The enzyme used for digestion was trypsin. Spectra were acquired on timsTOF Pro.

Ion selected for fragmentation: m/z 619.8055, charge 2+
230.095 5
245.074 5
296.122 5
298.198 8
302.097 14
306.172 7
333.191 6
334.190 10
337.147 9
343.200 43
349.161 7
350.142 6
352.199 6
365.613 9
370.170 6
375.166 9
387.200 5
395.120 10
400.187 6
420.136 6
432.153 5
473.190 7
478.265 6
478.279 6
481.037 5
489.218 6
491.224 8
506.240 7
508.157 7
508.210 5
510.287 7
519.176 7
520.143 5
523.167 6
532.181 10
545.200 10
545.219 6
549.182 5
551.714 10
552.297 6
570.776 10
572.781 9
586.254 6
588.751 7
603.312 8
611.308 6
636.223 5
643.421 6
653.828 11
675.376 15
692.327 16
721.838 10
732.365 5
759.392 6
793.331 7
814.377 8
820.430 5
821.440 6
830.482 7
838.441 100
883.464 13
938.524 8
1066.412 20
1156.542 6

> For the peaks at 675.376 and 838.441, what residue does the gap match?
Spacing 163.065 -> tyrosine (Y), residue mass 163.063.

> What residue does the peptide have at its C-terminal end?
K, that is, lysine.

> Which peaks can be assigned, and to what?
333.191	y2 +WK
675.376	y5 +TQL
838.441	y6 +Y
302.097	b3 +GDE
793.331	b7
820.430	y6-H2O

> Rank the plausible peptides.
GDEVYTQLWK
Probability: 99%

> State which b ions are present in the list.
b3 and b7.

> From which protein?
Cerebellin 13 (cbln13, A0A6P6JM62, Carassius auratus), residues 177 to 186.

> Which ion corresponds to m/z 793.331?
The identity of the m/z 793.331 peak is b7: the first 7 residues (GDEVYTQ), charge 1+.

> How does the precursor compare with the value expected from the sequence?
Compared with the calculated m/z (619.8062), the error amounts to -1.2 ppm.